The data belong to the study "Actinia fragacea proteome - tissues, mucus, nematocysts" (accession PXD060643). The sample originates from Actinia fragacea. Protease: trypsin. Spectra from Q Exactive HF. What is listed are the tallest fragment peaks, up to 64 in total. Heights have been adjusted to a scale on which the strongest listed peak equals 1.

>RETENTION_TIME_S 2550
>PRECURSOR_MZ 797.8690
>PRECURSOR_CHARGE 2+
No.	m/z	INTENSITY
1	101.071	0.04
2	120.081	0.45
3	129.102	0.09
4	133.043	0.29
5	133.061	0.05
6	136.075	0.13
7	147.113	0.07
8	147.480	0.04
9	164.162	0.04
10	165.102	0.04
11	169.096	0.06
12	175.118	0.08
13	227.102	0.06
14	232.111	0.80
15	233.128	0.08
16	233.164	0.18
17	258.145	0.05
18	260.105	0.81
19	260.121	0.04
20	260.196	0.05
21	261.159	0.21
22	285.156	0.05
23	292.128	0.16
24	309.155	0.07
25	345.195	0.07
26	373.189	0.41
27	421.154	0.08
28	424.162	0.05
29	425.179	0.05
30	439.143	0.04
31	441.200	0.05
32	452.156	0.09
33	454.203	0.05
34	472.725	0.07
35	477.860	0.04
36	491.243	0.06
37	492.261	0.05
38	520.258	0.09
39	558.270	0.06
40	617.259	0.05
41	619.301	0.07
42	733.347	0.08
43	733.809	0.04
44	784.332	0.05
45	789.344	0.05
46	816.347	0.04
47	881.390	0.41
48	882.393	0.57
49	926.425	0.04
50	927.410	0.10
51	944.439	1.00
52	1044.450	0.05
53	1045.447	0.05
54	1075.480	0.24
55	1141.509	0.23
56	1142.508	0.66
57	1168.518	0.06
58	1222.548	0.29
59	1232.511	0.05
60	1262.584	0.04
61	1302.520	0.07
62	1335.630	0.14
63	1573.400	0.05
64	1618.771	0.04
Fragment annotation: 147.113 (y1 +K), 491.243 (y4 +SQE), 619.301 (y5 +Q), 733.347 (y6 +N), 944.439 (y8 +PN), 472.725 (y8^2+), 1075.480 (y9 +M), 1222.548 (y10 +F), 1335.630 (y11 +I), 260.105 (b2 +C[Carbamidomethyl]V), 373.189 (b3 +I), 520.258 (b4 +F), 129.102 (y1-H2O), 258.145 (y2-H2O), 926.425 (y8-H2O), 927.410 (y8-NH3), 133.043 (a1), 232.111 (a2), 345.195 (a3), 492.261 (a4), 233.164 (internal IF-CO), 261.159 (internal IF), 454.203 (internal PNNQ), 101.071 (immonium Q), 120.081 (immonium F)
Candidate peptides: {"C[Carbamidomethyl]VIFMPNNQSQEK": 0.99}
Mods: carbamidomethylation on C1 | Precursor mass error: -2.8 ppm | Intensity explained: 60% | Protein: Cysteine synthase 1 (LOC116306710, A0A6P8J5B4) | Residues: 117-129 | Neutral mass: 1593.723 Da | Order not shown by the fragments: C1-V2, P6-N7, S10-E12
Likely co-fragmented peptide: SGFC[Carbamidomethyl]PYPGGATC[Carbamidomethyl]YR, 2+, precursor 796.83. Ions: 175.118 (y1), 292.128 (b3), 452.156 (b4), 881.390 (y8), 1044.450 (y9), 1141.509 (y10)